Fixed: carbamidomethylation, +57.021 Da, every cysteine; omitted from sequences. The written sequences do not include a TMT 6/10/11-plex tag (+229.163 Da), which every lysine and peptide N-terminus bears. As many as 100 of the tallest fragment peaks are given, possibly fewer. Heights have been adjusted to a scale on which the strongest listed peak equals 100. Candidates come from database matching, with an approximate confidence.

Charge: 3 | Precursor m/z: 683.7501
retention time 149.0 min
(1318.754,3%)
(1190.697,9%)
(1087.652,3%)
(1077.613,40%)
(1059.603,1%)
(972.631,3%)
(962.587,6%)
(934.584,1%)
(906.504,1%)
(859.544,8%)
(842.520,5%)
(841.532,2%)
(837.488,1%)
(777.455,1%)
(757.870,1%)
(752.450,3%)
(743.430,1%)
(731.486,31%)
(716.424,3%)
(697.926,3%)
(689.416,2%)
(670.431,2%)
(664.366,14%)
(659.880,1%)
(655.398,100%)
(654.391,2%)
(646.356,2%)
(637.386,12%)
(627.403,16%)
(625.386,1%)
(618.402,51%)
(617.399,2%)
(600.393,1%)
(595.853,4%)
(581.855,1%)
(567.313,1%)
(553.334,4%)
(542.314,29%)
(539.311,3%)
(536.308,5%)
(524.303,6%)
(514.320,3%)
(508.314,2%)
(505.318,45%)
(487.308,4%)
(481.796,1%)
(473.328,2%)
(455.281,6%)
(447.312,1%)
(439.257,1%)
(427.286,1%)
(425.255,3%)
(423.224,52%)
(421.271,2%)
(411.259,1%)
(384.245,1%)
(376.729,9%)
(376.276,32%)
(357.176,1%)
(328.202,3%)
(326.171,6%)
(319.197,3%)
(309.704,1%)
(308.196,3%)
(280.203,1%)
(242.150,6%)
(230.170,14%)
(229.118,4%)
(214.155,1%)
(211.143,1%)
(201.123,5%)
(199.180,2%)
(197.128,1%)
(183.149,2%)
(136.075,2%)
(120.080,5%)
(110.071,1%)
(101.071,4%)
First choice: PGASLPPLDLQLLEK, probability 0.99
Modified residues: only the fixed ones | Share of listed intensity explained: 89% | Backbone bonds with an ion: 12 of 14 | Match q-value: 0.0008 | Organism: Felis catus | Precursor neutral mass: 2048.228 Da | Residues whose order the peaks leave open: P1-G2, P7-L8
Assigned peaks:
376.276	y1+ +K
505.318	y2+ +E
618.402	y3+ +L
309.704	y3++
731.486	y4+ +L
859.544	y5+ +Q
972.631	y6+ +L
1087.652	y7+ +D
697.926	y10++ +PPL
384.245	b2+ +PG
455.281	b3+ +A
542.314	b4+ +S
655.398	b5+ +L
752.450	b6+ +P
962.587	b8+ +PL
1077.613	b9+ +D
1190.697	b10+ +L
1318.754	b11+ +Q
487.308	y2-H2O+
600.393	y3-H2O+
841.532	y5-H2O+
842.520	y5-NH3+
421.271	y5-H2O++
689.416	y10-NH3++
524.303	b4-H2O+
637.386	b5-H2O+
1059.603	b9-H2O+
427.286	a3+
514.320	a4+
627.403	a5+
183.149	internal-LP-CO
201.123	internal-SL
211.143	internal-LP
214.155	internal-LQ-CO
229.118	internal-LD
242.150	internal-LQ
308.196	internal-LPP
326.171	internal-PLD
357.176	internal-DLQ
423.224	internal-PPLD
439.257	internal-PLDL
536.308	internal-PPLDL
567.313	internal-PLDLQ
664.366	internal-PPLDLQ
101.071	imm Q
230.170	tag ion

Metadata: The origin of the sample is Felis catus. The sample: material: kidney medulla. The protease used was trypsin. Note that the instrument was Orbitrap Fusion Lumos.